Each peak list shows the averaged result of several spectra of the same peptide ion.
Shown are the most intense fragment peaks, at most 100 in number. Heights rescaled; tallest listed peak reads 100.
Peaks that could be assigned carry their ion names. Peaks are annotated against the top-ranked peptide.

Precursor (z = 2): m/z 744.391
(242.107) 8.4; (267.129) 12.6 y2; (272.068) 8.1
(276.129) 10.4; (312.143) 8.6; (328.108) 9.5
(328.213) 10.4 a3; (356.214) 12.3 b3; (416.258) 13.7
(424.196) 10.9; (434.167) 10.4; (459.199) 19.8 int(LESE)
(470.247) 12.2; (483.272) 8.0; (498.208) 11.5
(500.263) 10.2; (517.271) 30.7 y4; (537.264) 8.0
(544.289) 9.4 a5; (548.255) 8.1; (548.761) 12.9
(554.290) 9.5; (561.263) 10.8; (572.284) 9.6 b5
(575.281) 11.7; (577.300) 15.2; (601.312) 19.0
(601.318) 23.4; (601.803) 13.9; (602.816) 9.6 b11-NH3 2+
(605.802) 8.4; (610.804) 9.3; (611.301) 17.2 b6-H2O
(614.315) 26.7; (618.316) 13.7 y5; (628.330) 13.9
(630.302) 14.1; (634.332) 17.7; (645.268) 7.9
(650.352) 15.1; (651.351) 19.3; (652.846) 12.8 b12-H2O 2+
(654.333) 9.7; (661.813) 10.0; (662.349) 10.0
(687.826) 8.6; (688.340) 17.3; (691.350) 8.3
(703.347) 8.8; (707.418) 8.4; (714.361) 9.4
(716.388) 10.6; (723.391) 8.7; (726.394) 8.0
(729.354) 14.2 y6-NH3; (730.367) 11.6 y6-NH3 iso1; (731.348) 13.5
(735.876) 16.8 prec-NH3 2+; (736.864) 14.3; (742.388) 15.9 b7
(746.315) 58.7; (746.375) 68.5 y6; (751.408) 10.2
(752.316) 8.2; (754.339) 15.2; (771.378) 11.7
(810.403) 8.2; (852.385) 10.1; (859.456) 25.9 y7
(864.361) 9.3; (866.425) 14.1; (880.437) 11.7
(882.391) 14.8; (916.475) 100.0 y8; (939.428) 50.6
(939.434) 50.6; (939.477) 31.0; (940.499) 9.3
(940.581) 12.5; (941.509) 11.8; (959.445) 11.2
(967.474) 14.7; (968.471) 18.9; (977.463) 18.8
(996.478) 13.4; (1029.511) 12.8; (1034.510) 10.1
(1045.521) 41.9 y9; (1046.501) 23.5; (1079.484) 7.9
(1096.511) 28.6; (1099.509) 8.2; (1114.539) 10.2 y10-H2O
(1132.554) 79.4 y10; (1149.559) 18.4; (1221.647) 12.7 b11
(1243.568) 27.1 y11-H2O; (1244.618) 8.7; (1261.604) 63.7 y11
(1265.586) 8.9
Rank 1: LLESEGIQTHLTF - 0.99
Mods: none; Formula: C67H106N16O22; Calculated monoisotopic mass: 1486.7668 Da; Explained intensity: 38%; Bond coverage: 9 of 12; Order not fixed by the main ion series: H10-L11, T12-F13

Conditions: Species: Zea mays. The data were collected using CID fragmentation.